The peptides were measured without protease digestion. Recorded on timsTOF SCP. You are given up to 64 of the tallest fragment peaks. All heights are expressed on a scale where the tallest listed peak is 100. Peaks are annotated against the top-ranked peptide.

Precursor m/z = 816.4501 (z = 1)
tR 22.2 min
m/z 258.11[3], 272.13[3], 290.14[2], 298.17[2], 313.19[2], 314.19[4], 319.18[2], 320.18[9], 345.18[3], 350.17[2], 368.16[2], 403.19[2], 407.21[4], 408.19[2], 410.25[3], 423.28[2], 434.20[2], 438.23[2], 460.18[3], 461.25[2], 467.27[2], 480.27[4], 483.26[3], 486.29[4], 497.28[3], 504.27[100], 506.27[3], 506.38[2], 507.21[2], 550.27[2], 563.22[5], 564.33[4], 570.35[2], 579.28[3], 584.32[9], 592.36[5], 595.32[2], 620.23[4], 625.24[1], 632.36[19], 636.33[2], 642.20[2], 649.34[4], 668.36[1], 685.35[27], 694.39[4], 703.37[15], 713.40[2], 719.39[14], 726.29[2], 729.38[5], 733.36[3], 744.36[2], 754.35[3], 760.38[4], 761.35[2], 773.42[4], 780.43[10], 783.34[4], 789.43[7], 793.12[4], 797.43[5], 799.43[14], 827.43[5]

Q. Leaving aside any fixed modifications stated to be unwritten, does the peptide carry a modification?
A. Negative.

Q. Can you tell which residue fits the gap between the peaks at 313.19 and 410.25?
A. The gap is 97.06, which matches proline (P), residue mass 97.05.

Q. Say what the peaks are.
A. 320.18: y3 +STL | 407.21: y4 +S | 504.27: y5 +P | 632.36: y6 +K | 719.39: y7 +S | 313.19: b3 +PSK | 410.25: b4 +P | 497.28: b5 +S | 584.32: b6 +S | 685.35: b7 +T | 799.43: p-NH3 | 272.13: internal PSS

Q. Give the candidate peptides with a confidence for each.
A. PSKPSSTL (95%)